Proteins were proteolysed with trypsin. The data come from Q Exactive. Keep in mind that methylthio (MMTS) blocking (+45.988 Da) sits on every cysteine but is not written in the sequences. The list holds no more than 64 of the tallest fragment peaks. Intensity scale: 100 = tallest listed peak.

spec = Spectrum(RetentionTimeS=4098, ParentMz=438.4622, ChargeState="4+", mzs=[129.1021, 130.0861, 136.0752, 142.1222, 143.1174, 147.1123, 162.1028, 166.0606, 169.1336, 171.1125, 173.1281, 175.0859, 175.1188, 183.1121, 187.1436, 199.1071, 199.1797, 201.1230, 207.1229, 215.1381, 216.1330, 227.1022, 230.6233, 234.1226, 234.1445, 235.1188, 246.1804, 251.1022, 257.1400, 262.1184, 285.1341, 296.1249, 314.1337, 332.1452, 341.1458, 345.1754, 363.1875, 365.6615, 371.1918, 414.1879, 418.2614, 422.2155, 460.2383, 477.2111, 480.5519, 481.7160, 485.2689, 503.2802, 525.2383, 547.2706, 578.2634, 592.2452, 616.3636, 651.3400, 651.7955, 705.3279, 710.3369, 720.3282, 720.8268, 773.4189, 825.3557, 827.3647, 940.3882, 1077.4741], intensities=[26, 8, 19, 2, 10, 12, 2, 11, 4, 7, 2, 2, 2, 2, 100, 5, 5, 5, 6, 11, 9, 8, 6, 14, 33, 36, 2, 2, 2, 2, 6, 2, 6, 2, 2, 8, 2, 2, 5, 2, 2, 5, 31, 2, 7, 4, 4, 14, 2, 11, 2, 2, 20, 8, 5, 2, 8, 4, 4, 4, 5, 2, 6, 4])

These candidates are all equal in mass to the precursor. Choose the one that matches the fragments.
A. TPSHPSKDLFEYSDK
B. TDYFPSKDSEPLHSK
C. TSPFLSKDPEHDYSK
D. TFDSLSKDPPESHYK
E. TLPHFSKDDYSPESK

E = TLPHFSKDDYSPESK.

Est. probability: 0.99
Assigned peaks: 147.1123 -> y1 +K, 234.1445 -> y2 +S, 363.1875 -> y3 +E, 460.2383 -> y4 +P, 230.6233 -> y4²⁺, 547.2706 -> y5 +S, 710.3369 -> y6 +Y, 825.3557 -> y7 +D, 940.3882 -> y8 +D, 578.2634 -> y10²⁺ +SK, 651.7955 -> y11²⁺ +F, 720.3282 -> y12²⁺ +H, 480.5519 -> y12³⁺, 215.1381 -> b2 +TL, 129.1021 -> y1-H2O, 130.0861 -> y1-NH3, 216.1330 -> y2-H2O, 345.1754 -> y3-H2O, 187.1436 -> a2, 199.1071 -> internal PE-CO, 207.1229 -> internal PH-CO, 227.1022 -> internal PE, 235.1188 -> internal PH, 251.1022 -> internal YS, 257.1400 -> internal HF-CO, 285.1341 -> internal HF, 296.1249 -> internal SPE-H2O, 314.1337 -> internal SPE, 136.0752 -> Y immonium, 720.8268 -> y12²⁺ M+1